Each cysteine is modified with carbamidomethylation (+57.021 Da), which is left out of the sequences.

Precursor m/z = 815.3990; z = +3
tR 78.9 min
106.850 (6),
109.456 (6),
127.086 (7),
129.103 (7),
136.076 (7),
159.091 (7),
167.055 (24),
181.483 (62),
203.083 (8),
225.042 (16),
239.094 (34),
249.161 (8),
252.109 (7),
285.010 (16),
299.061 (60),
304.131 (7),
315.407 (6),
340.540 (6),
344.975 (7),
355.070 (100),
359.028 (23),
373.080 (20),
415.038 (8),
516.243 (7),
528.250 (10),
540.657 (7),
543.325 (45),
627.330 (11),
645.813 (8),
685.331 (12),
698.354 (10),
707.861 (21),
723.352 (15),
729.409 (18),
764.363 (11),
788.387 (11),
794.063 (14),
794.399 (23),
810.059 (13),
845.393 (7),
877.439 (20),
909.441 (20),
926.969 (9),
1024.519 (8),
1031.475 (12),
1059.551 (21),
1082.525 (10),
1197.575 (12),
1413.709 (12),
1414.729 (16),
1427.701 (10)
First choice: LYNHVAM[Oxidation]WPEQSDKWPTAVR
Estimated confidence: 90%
Alternative assignments: nothing close
Modified residues: oxidation on M7
Calculated monoisotopic mass: 2443.1743 Da
Precursor error: +0.4 ppm
Share of listed intensity explained: 33%
Bond coverage: 10 of 19
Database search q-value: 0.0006
From protein: Leucine--tRNA ligase, cytoplasmic (LARS1, Q9P2J5)
Organism: Homo sapiens
Neutral mass: 2443.175 Da
Fragment assignments:
106.850 (6) = unassigned,
109.456 (6) = unassigned,
127.086 (7) = unassigned,
129.103 (7) = unassigned,
136.076 (7) = immonium Y,
159.091 (7) = immonium W,
167.055 (24) = unassigned,
181.483 (62) = unassigned,
203.083 (8) = unassigned,
225.042 (16) = unassigned,
239.094 (34) = unassigned,
249.161 (8) = a2,
252.109 (7) = unassigned,
285.010 (16) = unassigned,
299.061 (60) = unassigned,
304.131 (7) = unassigned,
315.407 (6) = unassigned,
340.540 (6) = unassigned,
344.975 (7) = unassigned,
355.070 (100) = unassigned,
359.028 (23) = unassigned,
373.080 (20) = unassigned,
415.038 (8) = unassigned,
516.243 (7) = b8 2+,
528.250 (10) = b4,
540.657 (7) = unassigned,
543.325 (45) = y5,
627.330 (11) = b5,
645.813 (8) = unassigned,
685.331 (12) = y17 3+,
698.354 (10) = b6,
707.861 (21) = unassigned,
723.352 (15) = y18 3+,
729.409 (18) = y6,
764.363 (11) = unassigned,
788.387 (11) = unassigned,
794.063 (14) = prec-CH4SO 3+,
794.399 (23) = prec-CH4SO 3+ isotope,
810.059 (13) = unassigned,
845.393 (7) = b7,
877.439 (20) = y15-CH4SO 2+,
909.441 (20) = y15 2+,
926.969 (9) = unassigned,
1024.519 (8) = unassigned,
1031.475 (12) = b8,
1059.551 (21) = y9,
1082.525 (10) = unassigned,
1197.575 (12) = unassigned,
1413.709 (12) = y12,
1414.729 (16) = unassigned,
1427.701 (10) = unassigned

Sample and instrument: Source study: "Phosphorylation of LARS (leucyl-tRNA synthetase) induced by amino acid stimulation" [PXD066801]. organism=Homo sapiens. Experimental condition: strain: HEK293T; material: cells; genotype: overexpression of FLAG-tagged LARS; extract: anti-FLAG affinity purification, in-gel digest of LARS band. The digestion used trypsin. Analysis was carried out on Orbitrap Eclipse.